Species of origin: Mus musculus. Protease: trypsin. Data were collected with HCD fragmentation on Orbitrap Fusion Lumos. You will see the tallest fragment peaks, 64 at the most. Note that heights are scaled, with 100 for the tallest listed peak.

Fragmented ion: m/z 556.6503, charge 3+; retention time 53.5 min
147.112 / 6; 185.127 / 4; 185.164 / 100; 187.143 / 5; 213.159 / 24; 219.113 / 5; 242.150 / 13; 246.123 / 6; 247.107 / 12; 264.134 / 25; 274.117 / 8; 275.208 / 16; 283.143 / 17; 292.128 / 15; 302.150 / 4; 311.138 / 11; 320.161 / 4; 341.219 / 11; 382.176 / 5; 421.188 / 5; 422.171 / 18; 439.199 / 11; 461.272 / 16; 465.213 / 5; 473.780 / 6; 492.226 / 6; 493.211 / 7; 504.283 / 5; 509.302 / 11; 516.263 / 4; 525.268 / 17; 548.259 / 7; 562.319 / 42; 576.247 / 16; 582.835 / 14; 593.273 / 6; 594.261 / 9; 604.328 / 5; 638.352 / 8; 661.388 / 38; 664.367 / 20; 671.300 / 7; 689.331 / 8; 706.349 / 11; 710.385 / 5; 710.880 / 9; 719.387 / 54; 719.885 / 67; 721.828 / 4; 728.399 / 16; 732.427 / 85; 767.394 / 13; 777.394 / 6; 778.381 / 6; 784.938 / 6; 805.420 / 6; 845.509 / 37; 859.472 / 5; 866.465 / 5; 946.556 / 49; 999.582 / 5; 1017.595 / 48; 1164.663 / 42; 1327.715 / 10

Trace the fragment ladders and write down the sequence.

Charge 3+ and m/z 556.6503 put the neutral mass of the precursor at 1666.929 Da.

Series: y; read from: C-terminus; start: water plus a proton (19.018):
y1 147.112: +128.094 = K
y2 275.208: +128.096 = K
y? 461.272: +186.064 = a mass that would fit W, or A + D, or E + G
y? 562.319: +101.047 = T
y? 661.388: +99.069 = V
y? 732.427: +71.039 = A
y? 845.509: +113.082 = L/I
y? 946.556: +101.047 = T
y? 1017.595: +71.039 = A
y? 1164.663: +147.068 = F
y? 1327.715: +163.052 = Y
Remaining mass between the last y ion and MH+: 340.22 = unidentified residues

b series, N-terminal residue first, counted from a proton (1.007):
b2 213.159: +212.152 = a mass that would fit L/I + V
b3 341.219: +128.060 = Q
b4 504.283: +163.064 = Y

Together the steps give <gap 212.152>QYFATLAVT<gap 186.064>KK, with each open stretch written as its mass. Mass does not tell L from I, so L stands for either.

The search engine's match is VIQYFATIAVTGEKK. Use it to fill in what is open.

VI accounts for the 212.152 gap (calc. 212.152).
GE accounts for the 186.064 gap (calc. 186.064).
Whole peptide: calculated 1666.929 Da, measured 1666.929.

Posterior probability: 0.99
Interpreted peaks: 147.112 [y1], 275.208 [y2], 461.272 [y4], 562.319 [y5], 661.388 [y6], 732.427 [y7], 845.509 [y8], 946.556 [y9], 473.780 [y9++], 1017.595 [y10], 509.302 [y10++], 1164.663 [y11], 582.835 [y11++], 1327.715 [y12], 664.367 [y12++], 728.399 [y13++], 784.938 [y14++], 213.159 [b2], 341.219 [b3], 504.283 [b4], 999.582 [y10-H2O], 719.387 [y13-H2O++], 719.885 [y13-NH3++], 805.420 [b7-H2O], 185.164 [a2], 185.127 [int. IA], 219.113 [int. FA], 242.150 [int. IQ], 264.134 [int. QY-CO], 283.143 [int. YF-CO], 292.128 [int. QY], 302.150 [int. FAT-H2O], 311.138 [int. YF], 320.161 [int. FAT], 382.176 [int. YFA], 439.199 [int. QYF]